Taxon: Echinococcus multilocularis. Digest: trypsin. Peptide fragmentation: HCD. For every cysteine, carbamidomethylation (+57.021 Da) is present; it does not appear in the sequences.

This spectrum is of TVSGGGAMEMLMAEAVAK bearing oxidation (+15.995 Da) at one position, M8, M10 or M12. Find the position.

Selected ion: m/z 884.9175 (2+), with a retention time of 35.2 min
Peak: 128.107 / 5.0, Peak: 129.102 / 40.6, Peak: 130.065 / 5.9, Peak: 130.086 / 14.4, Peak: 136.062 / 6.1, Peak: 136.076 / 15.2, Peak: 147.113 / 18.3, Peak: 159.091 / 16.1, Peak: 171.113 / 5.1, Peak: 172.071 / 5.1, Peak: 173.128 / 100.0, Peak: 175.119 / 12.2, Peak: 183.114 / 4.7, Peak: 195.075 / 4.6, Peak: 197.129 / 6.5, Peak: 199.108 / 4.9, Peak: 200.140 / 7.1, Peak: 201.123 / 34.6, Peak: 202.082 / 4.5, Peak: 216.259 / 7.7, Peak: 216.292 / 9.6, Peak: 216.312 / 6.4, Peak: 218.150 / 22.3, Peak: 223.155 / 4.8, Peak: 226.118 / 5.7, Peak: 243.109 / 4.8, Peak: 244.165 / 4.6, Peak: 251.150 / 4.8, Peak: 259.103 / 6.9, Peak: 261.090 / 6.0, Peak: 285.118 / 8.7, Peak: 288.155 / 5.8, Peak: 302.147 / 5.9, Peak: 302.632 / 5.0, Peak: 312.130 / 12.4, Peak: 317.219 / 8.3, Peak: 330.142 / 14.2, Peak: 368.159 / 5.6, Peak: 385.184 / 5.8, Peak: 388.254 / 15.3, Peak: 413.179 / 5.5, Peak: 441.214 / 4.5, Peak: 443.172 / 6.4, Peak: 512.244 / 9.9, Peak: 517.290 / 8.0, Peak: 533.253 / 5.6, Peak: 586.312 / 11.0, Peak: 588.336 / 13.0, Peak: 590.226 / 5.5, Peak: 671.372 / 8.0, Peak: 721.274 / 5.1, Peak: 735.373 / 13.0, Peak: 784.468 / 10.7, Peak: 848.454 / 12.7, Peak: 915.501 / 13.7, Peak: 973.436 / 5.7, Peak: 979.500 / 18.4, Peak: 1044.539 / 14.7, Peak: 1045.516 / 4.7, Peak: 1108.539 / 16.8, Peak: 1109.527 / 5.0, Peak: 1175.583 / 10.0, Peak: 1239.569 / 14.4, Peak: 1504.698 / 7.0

Site = M12; peptide = TVSGGGAMEMLM[Oxidation]AEAVAK. y7 at 735.373 and y8 at 848.454: consistent with M12, not with M10. y7 at 735.373, y9 at 979.500 and y10 at 1108.539 can be explained by M12 but not by M8.

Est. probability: 99%
Peak assignments: 129.102 y1-H2O, 130.086 y1-NH3, 147.113 y1, 171.113 internal AV, 172.071 internal GGG, 173.128 a2, 183.114 b2-H2O, 200.140 y2-H2O, 201.123 b2, 202.082 internal SGG, 218.150 y2, 243.109 internal GGGA, 259.103 internal SGGG, 261.090 internal ME, 288.155 b3, 317.219 y3, 388.254 y4, 441.214 b6-H2O, 512.244 b7-H2O, 588.336 y6, 671.372 y7-CH4SO, 735.373 y7, 848.454 y8, 915.501 y9-CH4SO, 979.500 y9, 1044.539 y10-CH4SO, 1108.539 y10, 1175.583 y11-CH4SO, 1239.569 y11